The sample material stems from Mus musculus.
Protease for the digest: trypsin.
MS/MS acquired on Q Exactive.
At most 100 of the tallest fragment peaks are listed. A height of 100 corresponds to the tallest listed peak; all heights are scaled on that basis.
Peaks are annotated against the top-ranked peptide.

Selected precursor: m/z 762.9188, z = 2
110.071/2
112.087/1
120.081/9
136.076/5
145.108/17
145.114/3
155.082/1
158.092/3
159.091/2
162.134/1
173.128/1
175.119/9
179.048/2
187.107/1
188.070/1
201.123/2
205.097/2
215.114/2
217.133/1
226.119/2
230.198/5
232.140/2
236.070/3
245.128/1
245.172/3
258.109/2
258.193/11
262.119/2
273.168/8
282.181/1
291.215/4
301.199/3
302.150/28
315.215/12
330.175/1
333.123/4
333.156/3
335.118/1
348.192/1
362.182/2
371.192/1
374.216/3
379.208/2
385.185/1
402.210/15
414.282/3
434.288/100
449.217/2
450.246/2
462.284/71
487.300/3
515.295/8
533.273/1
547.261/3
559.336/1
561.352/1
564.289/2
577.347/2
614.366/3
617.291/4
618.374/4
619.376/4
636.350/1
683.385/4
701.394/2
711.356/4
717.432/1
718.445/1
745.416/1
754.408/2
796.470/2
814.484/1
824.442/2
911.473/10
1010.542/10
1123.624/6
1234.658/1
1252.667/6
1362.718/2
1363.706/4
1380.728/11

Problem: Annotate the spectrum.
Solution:
- 112.087: immonium R-NH3
- 120.081: immonium F
- 145.108: tag ion
- 158.092: y1-NH3
- 175.119: y1
- 215.114: y2-NH3
- 232.140: y2
- 245.172: a1
- 273.168: b1
- 333.156: internal FNA
- 348.192: internal SLF
- 362.182: y3-NH3
- 374.216: a2
- 379.208: y3
- 385.185: b2-NH3
- 402.210: b2
- 450.246: y4
- 487.300: a3
- 515.295: b3
- 547.261: y5-NH3
- 564.289: y5
- 614.366: b4
- 683.385: b5-H2O
- 701.394: b5
- 711.356: y6
- 754.408: parent-NH3 2+
- 796.470: b6-H2O
- 814.484: b6
- 824.442: y7
- 911.473: y8
- 1010.542: y9
- 1123.624: y10
- 1234.658: y11-H2O
- 1252.667: y11

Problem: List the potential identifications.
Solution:
1) (itraq4)-QEIVSLFNAFGR | 99%

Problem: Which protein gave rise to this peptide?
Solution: ERO1-like protein alpha (Ero1a, Q8R180), residues 434 to 445.

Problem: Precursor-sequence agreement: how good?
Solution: The deviation from the calculated m/z of 762.9182 is +0.8 ppm.

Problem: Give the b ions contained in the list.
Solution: b1, b2, b3, b4, b5 and b6.

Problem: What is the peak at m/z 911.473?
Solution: Assignment for m/z 911.473: y8, i.e. the last 8 residues (SLFNAFGR), charge 1+.